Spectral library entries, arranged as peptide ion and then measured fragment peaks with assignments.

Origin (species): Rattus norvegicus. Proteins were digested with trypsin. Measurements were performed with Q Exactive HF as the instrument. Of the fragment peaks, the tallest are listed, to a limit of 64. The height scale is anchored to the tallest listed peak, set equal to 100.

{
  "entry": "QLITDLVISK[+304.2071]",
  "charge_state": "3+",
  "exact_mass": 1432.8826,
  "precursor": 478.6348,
  "peaks": [[110.071, 3], [119.049, 2], [120.081, 3], [136.076, 71], [147.044, 2], [183.113, 1], [185.165, 11], [197.128, 1], [201.123, 5], [202.086, 6], [213.160, 2], [214.155, 2, "a2"], [220.097, 1], [224.139, 1, "b2-H2O"], [229.118, 3], [230.170, 6], [231.113, 1], [232.177, 1], [233.180, 2], [242.150, 3, "b2"], [247.108, 2], [249.123, 4], [265.118, 68], [293.113, 83], [305.214, 5, "intact tag"], [310.213, 1], [323.225, 1], [330.166, 3, "ITD internal"], [338.207, 2, "b3-NH3"], [348.257, 1], [355.234, 3, "b3"], [376.251, 1], [388.288, 4], [392.182, 8], [421.245, 1], [429.234, 1, "TDLV internal"], [440.283, 2], [443.250, 2, "LITD internal"], [450.317, 2], [451.320, 100, "y1"], [458.224, 1], [461.304, 1], [489.336, 1], [536.271, 1], [537.349, 1], [538.352, 29, "y2"], [542.314, 1], [553.298, 5, "b5-H2O"], [554.278, 2, "b5-NH3"], [564.404, 74], [566.347, 6], [571.309, 6, "b5"], [574.389, 1], [651.436, 8, "y3"], [663.473, 48], [666.383, 3, "b6-H2O"], [670.377, 1], [679.432, 2], [684.395, 2, "b6"], [774.504, 4], [792.515, 6], [1098.612, 1]]
}
Confidence in the match: 99%

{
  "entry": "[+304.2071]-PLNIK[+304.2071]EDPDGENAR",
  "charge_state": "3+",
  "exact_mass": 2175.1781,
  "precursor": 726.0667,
  "peaks": [[110.071, 5], [175.119, 7, "y1"], [230.170, 7], [233.180, 4], [305.215, 8, "intact tag"], [323.225, 2], [360.199, 5, "y3"], [404.283, 3], [451.320, 6], [487.356, 2, "a2"], [515.352, 5, "b2"], [546.263, 40, "y5"], [552.368, 5], [562.352, 3], [590.347, 7], [629.395, 8, "b3"], [661.384, 8], [676.432, 7], [677.434, 10], [689.428, 2], [741.316, 3, "y7-NH3"], [742.479, 6, "b4"], [758.343, 100, "y7"], [774.469, 3], [775.471, 7], [850.464, 2], [873.370, 6, "y8"], [1002.413, 4, "y9"], [1018.661, 2], [1143.688, 2], [1147.700, 3], [1174.780, 4, "b5"], [1245.711, 2], [1258.715, 15], [1262.729, 24], [1290.767, 5], [1295.782, 10], [1303.823, 4, "b6"], [1325.602, 2], [1418.850, 40, "b7"], [1434.716, 6, "y10"], [1450.895, 25], [1470.798, 5], [1475.813, 4], [1547.800, 3, "y11"], [1630.929, 9, "b9"], [1661.845, 5, "y12"], [1816.995, 2, "b11"], [1837.888, 3], [1854.914, 12], [1861.938, 8], [1865.952, 9], [1871.979, 6], [1929.003, 2], [1944.011, 3], [1947.024, 6], [1986.022, 2], [1998.031, 6], [2003.047, 12], [2015.049, 40], [2020.066, 73], [2045.048, 4], [2158.177, 4], [2176.188, 91, "precursor"]]
}
Confidence in the match: 99%

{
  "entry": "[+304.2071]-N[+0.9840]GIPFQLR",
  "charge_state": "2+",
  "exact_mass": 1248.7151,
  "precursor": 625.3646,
  "peaks": [[110.071, 12], [115.087, 2], [116.071, 2], [120.081, 5, "imm. F"], [136.076, 4], [158.092, 4, "y1-NH3"], [175.119, 18, "y1"], [199.108, 4], [217.134, 3], [227.103, 3], [230.170, 4], [233.180, 2], [245.129, 4], [262.155, 2], [271.177, 2, "y2-NH3"], [288.203, 2, "y2"], [305.215, 5, "intact tag"], [323.225, 5], [373.187, 13, "PFQ internal"], [381.225, 2], [382.209, 2], [388.290, 3], [399.235, 2, "y3-NH3"], [401.214, 2], [418.299, 2], [420.242, 7, "b1"], [440.284, 3], [451.320, 6], [475.320, 2], [477.263, 7, "b2"], [486.271, 4, "IPFQ internal"], [562.352, 9, "a3"], [564.404, 2], [590.347, 26, "b3"], [600.352, 2], [638.384, 3], [643.357, 15, "y5-NH3"], [660.383, 14, "y5"], [680.372, 4], [687.400, 2, "b4"], [719.390, 3], [744.370, 2], [773.468, 2, "y6"], [794.403, 2], [809.429, 6], [813.462, 2, "y7-NH3"], [830.489, 72, "y7"], [834.469, 7, "b5"], [928.490, 2], [945.516, 3], [953.526, 2], [962.527, 4, "b6"], [1017.550, 4], [1020.559, 4], [1071.561, 10], [1077.580, 16], [1088.585, 100], [1092.598, 23], [1094.604, 74], [1117.584, 10], [1123.600, 5], [1249.723, 87, "precursor"], [1256.726, 2], [1582.865, 3]]
}
Confidence in the match: 99%